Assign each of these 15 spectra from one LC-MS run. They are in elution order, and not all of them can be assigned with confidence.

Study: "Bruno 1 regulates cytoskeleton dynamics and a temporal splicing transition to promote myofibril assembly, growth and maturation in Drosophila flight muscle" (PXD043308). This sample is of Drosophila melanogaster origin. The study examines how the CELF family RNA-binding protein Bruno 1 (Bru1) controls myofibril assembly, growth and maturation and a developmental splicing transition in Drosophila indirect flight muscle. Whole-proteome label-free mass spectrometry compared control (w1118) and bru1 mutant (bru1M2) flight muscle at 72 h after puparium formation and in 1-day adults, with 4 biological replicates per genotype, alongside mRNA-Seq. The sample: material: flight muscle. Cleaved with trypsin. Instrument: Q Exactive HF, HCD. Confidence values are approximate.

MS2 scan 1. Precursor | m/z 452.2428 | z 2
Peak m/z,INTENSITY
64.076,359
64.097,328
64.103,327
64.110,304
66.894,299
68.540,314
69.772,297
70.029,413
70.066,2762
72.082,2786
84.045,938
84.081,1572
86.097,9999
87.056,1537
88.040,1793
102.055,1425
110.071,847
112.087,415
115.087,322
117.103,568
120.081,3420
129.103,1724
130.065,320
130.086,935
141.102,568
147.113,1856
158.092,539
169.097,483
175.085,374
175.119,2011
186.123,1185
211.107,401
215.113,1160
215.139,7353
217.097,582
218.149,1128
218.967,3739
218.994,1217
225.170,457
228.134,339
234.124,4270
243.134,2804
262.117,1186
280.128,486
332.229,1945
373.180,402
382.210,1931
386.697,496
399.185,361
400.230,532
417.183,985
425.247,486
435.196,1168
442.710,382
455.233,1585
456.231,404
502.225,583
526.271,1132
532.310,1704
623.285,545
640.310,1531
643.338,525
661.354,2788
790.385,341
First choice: LEEAEK[Carbamidomethyl]K (prob. 75%); alternatively none of these (prob. 25%)
Observed mass: 902.471 Da
Ions assigned: 84.05 [imm(E-18)] | 84.08 [imm(K-17)] | 86.10 [imm(L/I)] | 102.06 [imm(E)] | 129.10 [y1-18] | 130.09 [y1-17] | 147.11 [y1] | 215.14 [a2] | 243.13 [b2] | 332.23 [y2] | 386.70 [y6-18(2+)] | 532.31 [y4] | 643.34 [y5-18] | 661.35 [y5]

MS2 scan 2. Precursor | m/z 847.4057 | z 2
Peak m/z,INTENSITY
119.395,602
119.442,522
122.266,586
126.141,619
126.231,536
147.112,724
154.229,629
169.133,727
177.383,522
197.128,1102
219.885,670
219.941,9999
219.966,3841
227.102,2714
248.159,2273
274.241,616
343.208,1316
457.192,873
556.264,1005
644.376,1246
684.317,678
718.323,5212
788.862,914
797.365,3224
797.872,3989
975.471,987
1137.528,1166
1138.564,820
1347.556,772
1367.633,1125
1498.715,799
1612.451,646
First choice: VPETEYQKPEDETK selected as M+1 (prob. 99%)
PTMs: none
Elemental formula: C73H113N17O29
Observed mass: 1692.797 Da (M+1 peak)
Ions assigned: 147.11 [y1] | 169.13 [a2] | 197.13 [b2] | 248.16 [y2] | 457.19 [int. PETE] | 556.26 [b5] | 684.32 [y11(2+)] | 718.32 [y6] | 788.86 [y13-17(2+)] | 797.37 [y13(2+)] | 797.87 [y13(2+) isotope] | 975.47 [b8] | 1137.53 [y9] | 1367.63 [y11]

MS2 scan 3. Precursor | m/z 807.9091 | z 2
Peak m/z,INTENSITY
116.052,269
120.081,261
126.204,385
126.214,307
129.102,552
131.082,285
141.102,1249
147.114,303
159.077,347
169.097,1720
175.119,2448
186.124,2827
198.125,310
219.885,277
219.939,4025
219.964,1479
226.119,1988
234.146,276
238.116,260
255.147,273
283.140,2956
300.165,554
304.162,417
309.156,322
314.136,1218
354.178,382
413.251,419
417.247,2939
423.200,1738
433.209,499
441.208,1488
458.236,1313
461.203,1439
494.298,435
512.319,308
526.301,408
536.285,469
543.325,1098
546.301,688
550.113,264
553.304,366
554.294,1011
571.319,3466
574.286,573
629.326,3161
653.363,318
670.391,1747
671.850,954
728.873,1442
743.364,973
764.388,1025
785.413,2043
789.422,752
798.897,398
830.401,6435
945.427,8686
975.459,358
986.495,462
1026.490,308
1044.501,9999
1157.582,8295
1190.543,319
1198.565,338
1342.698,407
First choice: SAGGK[Carbamidomethyl]LVDSNPDIER (prob. 75%); alternatively none of these (prob. 25%)
Observed mass: 1613.804 Da
Ions assigned: 131.08 [a2] | 159.08 [b2] | 175.12 [y1] | 300.17 [int. GGK[Carbamidomethyl]] | 304.16 [y2] | 413.25 [int. GGK[Carbamidomethyl]L] | 417.25 [y3] | 441.21 [b5-17] | 458.24 [b5] | 543.33 [a6] | 553.30 [b6-18] | 554.29 [b6-17] | 571.32 [b6] | 629.33 [y5] | 653.36 [b7-17] | 670.39 [b7] | 671.85 [y11(2+)] | 728.87 [y13(2+)] | 743.36 [y6] | 764.39 [y14(2+)] | 785.41 [b8] | 798.90 [p-18(2+)] | 830.40 [y7] | 945.43 [y8] | 986.50 [b10] | 1026.49 [y9-18] | 1044.50 [y9] | 1157.58 [y10] | 1198.57 [b12] | 1342.70 [y11]

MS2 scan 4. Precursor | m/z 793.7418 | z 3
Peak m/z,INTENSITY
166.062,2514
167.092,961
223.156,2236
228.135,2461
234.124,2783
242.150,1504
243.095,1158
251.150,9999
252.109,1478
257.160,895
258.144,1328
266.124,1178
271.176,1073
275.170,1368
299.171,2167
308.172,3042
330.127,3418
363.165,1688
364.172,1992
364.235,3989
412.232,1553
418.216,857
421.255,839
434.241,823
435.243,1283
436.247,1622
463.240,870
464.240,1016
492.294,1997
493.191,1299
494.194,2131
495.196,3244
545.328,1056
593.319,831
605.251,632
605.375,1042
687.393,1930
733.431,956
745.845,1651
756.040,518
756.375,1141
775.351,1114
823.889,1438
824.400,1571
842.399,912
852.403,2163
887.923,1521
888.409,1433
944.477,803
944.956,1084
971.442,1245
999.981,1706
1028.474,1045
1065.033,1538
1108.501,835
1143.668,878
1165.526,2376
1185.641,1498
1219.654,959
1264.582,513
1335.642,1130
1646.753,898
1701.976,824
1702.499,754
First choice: IHIQLAGPGVEVH[Carbamidomethyl]ESDEVHQK (prob. 65%); alternatively IHIQLAGPGVEVHE[Carbamidomethyl]SDEVHQK (prob. 10%); alternatively none of these (prob. 25%)
Observed mass: 2378.204 Da
Ions assigned for the leading candidate: 223.16 [a2] | 242.15 [int. IQ] | 251.15 [b2] | 257.16 [y2-18] | 258.14 [y2-17] | 266.12 [int. HQ] | 275.17 [y2] | 364.24 [b3] | 412.23 [y3] | 492.29 [b4] | 605.38 [b5] | 733.43 [b7] | 756.04 [y20(3+)] | 756.38 [y20(3+) isotope] | 775.35 [y13(2+)] | 823.89 [y14(2+)] | 824.40 [y7-18] | 842.40 [y7] | 852.40 [y15(2+)] | 887.92 [y16(2+)] | 944.48 [y17(2+)] | 971.44 [y8] | 999.98 [y18-17(2+)] | 1065.03 [y19(2+)] | 1165.53 [y9] | 1264.58 [y10] | 1646.75 [y14]

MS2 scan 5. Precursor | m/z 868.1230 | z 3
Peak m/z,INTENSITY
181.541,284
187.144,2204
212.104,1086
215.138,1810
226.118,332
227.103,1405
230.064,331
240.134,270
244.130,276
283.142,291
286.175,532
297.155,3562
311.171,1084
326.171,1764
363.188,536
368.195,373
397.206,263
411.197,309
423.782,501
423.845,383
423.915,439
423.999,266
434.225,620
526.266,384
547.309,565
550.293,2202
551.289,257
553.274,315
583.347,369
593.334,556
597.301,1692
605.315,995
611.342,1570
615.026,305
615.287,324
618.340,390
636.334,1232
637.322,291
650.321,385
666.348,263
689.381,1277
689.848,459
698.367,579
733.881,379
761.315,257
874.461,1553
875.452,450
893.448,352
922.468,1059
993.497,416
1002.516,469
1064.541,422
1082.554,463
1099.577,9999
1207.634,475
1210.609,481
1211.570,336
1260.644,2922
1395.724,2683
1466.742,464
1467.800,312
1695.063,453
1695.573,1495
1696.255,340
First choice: TLAPEVPNVSQAPAQPQGQAALASEK (prob. 99%)
PTMs: none
Elemental formula: C112H184N32O39
Observed mass: 2601.347 Da
Ions assigned: 187.14 [a2] | 212.10 [int. PN] | 215.14 [b2] | 226.12 [int. QP] | 227.10 [int. PE] | 240.13 [int. APA] | 283.14 [int. PQG] | 286.18 [b3] | 297.16 [int. QAP] | 311.17 [int. VPN] | 326.17 [int. PEV] | 363.19 [y3] | 368.20 [int. QAPA] | 397.21 [int. APEV] | 411.20 [int. QPQG] | 434.23 [y4] | 526.27 [int. PNVSQ] | 547.31 [y5] | 550.29 [y11(2+)] | 553.27 [int. PQGQAA] | 583.35 [a6] | 593.33 [b6-18] | 597.30 [int. PNVSQA] | 605.32 [y12-18(2+)] | 611.34 [b6] | 618.34 [y6] | 636.33 [int. PEVPNV] | 689.38 [y7] | 689.85 [y14-17(2+)] | 698.37 [y14(2+)] | 733.88 [y15(2+)] | 874.46 [y9] | 1002.52 [y10] | 1082.55 [y11-17] | 1099.58 [y11] | 1207.63 [b12] | 1210.61 [y12-17] | 1395.72 [y14] | 1466.74 [y15]

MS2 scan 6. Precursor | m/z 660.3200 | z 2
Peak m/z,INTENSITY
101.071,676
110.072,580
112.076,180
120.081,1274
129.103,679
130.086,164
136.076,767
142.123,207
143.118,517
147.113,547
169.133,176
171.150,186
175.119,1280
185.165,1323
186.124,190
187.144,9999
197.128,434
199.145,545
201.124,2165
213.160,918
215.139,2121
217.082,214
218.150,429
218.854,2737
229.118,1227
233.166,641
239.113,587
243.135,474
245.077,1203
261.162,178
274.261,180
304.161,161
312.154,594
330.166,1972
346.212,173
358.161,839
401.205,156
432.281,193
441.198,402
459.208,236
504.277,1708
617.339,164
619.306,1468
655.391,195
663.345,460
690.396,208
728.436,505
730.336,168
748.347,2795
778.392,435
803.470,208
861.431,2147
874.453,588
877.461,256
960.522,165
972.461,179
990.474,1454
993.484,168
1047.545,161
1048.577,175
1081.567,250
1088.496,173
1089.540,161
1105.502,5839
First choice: TLDELEDSLER (prob. 99%)
PTMs: none
Elemental formula: C54H90N14O24
Observed mass: 1318.625 Da
Ions assigned: 175.12 [y1] | 187.14 [a2] | 197.13 [b2-18] | 201.12 [int. SL] | 215.14 [b2] | 217.08 [int. DE-28] | 229.12 [int. LD] | 243.14 [int. EL] | 245.08 [int. DE] | 304.16 [y2] | 312.15 [b3-18] | 330.17 [b3] | 358.16 [int. LDE] | 441.20 [b4-18] | 459.21 [b4] | 504.28 [y4] | 619.31 [y5] | 730.34 [y6-18] | 748.35 [y6] | 861.43 [y7] | 972.46 [y8-18] | 990.47 [y8] | 1105.50 [y9]

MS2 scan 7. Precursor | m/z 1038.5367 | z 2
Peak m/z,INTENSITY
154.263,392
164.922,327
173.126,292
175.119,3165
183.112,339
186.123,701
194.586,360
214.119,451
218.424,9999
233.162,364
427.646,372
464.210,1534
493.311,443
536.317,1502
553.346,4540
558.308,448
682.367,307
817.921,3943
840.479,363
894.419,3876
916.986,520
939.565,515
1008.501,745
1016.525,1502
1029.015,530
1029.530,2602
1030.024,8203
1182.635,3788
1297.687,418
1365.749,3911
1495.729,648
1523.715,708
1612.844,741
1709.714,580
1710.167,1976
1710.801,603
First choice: NVIDTTLDNEVSTVPPAIR, carrying a sodium ion in place of a proton (+21.982 Da) at an undetermined site (prob. 40%); alternatively none of these (prob. 60%)
Observed mass: 2075.059 Da
Ions assigned: 175.12 [y1] | 186.12 [a2] | 214.12 [b2] | 464.21 [b4] | 536.32 [y5-17] | 553.35 [y5] | 894.42 [b8] | 939.57 [y9] | 1029.53 [p-18(2+)] | 1030.02 [p-17(2+)] | 1182.64 [y11] | 1297.69 [y12] | 1495.73 [a14] | 1523.72 [b14] | 1612.84 [y15]

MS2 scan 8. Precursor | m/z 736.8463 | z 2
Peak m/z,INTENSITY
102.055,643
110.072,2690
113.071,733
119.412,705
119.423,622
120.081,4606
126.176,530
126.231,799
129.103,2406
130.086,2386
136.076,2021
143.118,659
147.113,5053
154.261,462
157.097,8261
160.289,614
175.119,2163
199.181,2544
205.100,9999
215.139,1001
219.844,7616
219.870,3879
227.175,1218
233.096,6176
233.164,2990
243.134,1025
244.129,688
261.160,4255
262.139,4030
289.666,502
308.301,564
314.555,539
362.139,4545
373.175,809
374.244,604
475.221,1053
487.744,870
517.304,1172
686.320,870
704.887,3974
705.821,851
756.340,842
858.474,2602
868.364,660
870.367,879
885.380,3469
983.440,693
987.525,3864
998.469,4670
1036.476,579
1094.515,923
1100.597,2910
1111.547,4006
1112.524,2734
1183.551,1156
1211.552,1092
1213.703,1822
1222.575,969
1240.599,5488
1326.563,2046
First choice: TMELIEELTEDK plus a sodium ion in place of a proton (+21.982 Da), site not determined (prob. 90%)
Observed mass: 1471.678 Da
Ions assigned: 102.06 [imm(E)] | 129.10 [y1-18] | 130.09 [y1-17] | 147.11 [y1] | 199.18 [int. LI-28] | 205.10 [a2] | 215.14 [int. LT] | 227.18 [int. LI] | 233.10 [b2] | 243.13 [int. EL] | 244.13 [y2-18] | 262.14 [y2] | 362.14 [b3] | 373.18 [y3-18] | 475.22 [b4] | 686.32 [y11(2+)] | 756.34 [y6] | 868.36 [b7] | 885.38 [y7] | 998.47 [y8] | 1094.52 [y9-17] | 1111.55 [y9] | 1183.55 [a10] | 1211.55 [b10] | 1222.58 [y10-18] | 1240.60 [y10] | 1326.56 [b11]

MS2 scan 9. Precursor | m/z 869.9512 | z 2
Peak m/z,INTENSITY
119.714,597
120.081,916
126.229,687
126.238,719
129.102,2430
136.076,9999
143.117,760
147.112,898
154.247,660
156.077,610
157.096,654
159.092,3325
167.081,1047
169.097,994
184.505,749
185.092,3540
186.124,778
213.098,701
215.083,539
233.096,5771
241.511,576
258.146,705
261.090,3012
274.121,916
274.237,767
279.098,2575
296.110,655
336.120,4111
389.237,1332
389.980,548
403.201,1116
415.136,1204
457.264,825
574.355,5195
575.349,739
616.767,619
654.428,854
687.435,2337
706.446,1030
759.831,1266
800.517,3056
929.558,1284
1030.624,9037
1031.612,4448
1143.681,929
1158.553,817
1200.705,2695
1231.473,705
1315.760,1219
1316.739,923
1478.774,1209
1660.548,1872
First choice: EMYDGITELIK[Carbamidomethyl]LEK (prob. 75%); alternatively none of these (prob. 25%)
Observed mass: 1737.888 Da
Ions assigned: 129.10 [y1-18] | 136.08 [imm(Y)] | 147.11 [y1] | 233.10 [a2] | 258.15 [y2-18] | 261.09 [b2] | 279.10 [int. YD] | 336.12 [int. YDG] | 389.24 [y3] | 457.26 [int. ITEL] | 574.36 [y4] | 687.44 [y5] | 800.52 [y6] | 929.56 [y7] | 1030.62 [y8] | 1143.68 [y9] | 1200.71 [y10] | 1315.76 [y11] | 1478.77 [y12]

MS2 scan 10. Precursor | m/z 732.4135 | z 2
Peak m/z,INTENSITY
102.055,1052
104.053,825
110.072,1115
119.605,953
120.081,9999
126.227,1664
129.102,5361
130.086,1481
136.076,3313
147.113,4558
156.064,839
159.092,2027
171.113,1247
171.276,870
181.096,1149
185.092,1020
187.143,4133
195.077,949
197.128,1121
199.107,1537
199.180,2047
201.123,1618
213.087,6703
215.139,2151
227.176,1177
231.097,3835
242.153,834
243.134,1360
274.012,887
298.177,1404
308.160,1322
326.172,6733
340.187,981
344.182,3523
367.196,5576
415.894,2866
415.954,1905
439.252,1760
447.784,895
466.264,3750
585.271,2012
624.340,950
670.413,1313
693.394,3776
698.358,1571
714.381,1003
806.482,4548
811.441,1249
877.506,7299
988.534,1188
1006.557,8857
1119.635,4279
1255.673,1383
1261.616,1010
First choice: ETILEALNLVGYK selected as M+1 (prob. 99%)
PTMs: none
Elemental formula: C67H111N15O21
Observed mass: 1462.812 Da (M+1 peak)
Ions assigned: 102.06 [a1] | 129.10 [y1-18] | 130.09 [y1-17] | 136.08 [imm(Y)] | 147.11 [y1] | 187.14 [int. TI-28] | 197.13 [int. TI-18] | 199.18 [int. IL-28] | 213.09 [b2-18] | 215.14 [int. TI] | 227.18 [int. IL] | 231.10 [b2] | 243.13 [int. LE] | 326.17 [b3-18] | 344.18 [b3] | 367.20 [y3] | 439.25 [y8(2+)] | 466.26 [y4] | 693.39 [y6] | 806.48 [y7] | 877.51 [y8] | 988.53 [y9-18] | 1006.56 [y9] | 1119.64 [y10]

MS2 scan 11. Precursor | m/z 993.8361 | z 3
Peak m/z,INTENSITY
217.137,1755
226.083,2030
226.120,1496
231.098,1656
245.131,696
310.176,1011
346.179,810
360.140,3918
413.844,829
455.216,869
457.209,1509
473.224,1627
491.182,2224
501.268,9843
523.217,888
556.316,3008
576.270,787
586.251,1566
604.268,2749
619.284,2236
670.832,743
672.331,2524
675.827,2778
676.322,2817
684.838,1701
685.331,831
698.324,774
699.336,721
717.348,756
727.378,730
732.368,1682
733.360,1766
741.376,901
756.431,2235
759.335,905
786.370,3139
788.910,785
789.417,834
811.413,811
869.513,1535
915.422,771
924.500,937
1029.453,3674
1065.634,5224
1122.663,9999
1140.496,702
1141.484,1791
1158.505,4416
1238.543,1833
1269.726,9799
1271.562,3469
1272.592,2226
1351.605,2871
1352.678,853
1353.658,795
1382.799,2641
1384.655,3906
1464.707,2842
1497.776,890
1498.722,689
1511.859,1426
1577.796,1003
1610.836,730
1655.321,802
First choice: QNESVGDIFHQLLILIENENGNPQEK selected as M+1 (prob. 90%)
PTMs: none
Elemental formula: C129H204N36O45
Observed mass: 2978.486 Da (M+1 peak)
Ions assigned: 226.08 [b2-17] | 226.12 [int. PQ] | 501.27 [y4] | 619.28 [b11-18(2+)] | 672.33 [y6] | 675.83 [b12-18(2+)] | 676.32 [b12-17(2+)] | 684.84 [b12(2+)] | 732.37 [b13-18(2+)] | 741.38 [b13(2+)] | 786.37 [y7] | 788.91 [b14-18(2+)] | 789.42 [b14-17(2+)] | 915.42 [y8] | 1029.45 [y9] | 1140.50 [y10-18] | 1141.48 [y10-17] | 1158.51 [y10] | 1238.54 [b11-17] | 1271.56 [y11] | 1351.61 [b12-17] | 1384.66 [y12] | 1464.71 [b13-17] | 1497.78 [y13] | 1577.80 [b14-17] | 1610.84 [y14]

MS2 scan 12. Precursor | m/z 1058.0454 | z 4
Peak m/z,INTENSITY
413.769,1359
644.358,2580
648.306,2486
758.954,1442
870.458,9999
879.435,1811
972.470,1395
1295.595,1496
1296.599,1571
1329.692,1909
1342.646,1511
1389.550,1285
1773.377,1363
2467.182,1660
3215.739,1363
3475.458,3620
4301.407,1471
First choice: HEWVEVVSGSNAIVGISSYAQEALGDVVFAQLPEPGTELK selected as M+3 (prob. 60%); alternatively none of these (prob. 40%)
Observed mass: 4228.152 Da (M+3 peak)
Ions assigned: 644.36 [y6] | 648.31 [b12(2+)] | 870.46 [y8] | 879.44 [b7] | 1295.60 [b12] | 1296.60 [b12 isotope] | 1329.69 [y12]

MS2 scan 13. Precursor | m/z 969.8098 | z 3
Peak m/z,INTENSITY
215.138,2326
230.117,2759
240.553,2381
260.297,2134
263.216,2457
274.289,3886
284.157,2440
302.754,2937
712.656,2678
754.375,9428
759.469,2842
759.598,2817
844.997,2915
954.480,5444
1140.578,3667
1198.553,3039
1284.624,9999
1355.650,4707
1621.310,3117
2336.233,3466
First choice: TQSQELFDSTLSTLASGWSLFSTNASK selected as M+1 (prob. 60%); alternatively none of these (prob. 40%)
Observed mass: 2906.408 Da (M+1 peak)
Ions assigned: 215.14 [int. TL] | 230.12 [b2] | 754.38 [y7] | 954.48 [y9] | 1140.58 [y10] | 1284.62 [y12] | 1355.65 [y13]

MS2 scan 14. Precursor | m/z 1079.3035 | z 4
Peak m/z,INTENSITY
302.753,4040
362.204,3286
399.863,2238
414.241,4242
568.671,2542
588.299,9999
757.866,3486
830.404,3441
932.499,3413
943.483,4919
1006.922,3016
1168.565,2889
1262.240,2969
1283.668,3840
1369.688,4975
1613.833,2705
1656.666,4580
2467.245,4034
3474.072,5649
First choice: NN[Deamidated]RPSIIEEAEVFIHLPYETIVGDPLM[Oxidation]YLLNQPETGGK (prob. 35%); alternatively N[Deamidated]NRPSIIEEAEVFIHLPYETIVGDPLM[Oxidation]YLLNQPETGGK (prob. 15%); alternatively none of these (prob. 50%)
Observed mass: 4313.185 Da
Ions assigned for the leading candidate: 362.20 [y4] | 588.30 [y6] | 830.40 [y8] | 932.50 [b16(2+)] | 943.48 [y9] | 1168.57 [b20-18(2+)] | 1283.67 [b22(2+)] | 1369.69 [b24(2+)] | 1613.83 [b14] | 2467.25 [b21]

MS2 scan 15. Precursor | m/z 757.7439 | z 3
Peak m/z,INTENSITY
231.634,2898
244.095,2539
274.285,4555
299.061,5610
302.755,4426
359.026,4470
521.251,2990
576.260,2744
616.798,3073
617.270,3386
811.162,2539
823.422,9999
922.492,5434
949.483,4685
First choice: DQQVLHDLLTALVDYVEIGK selected as M+2 (prob. 60%); alternatively none of these (prob. 40%)
Observed mass: 2270.210 Da (M+2 peak)
Ions assigned: 244.10 [b2] | 823.42 [y7] | 922.49 [y8] | 949.48 [b8]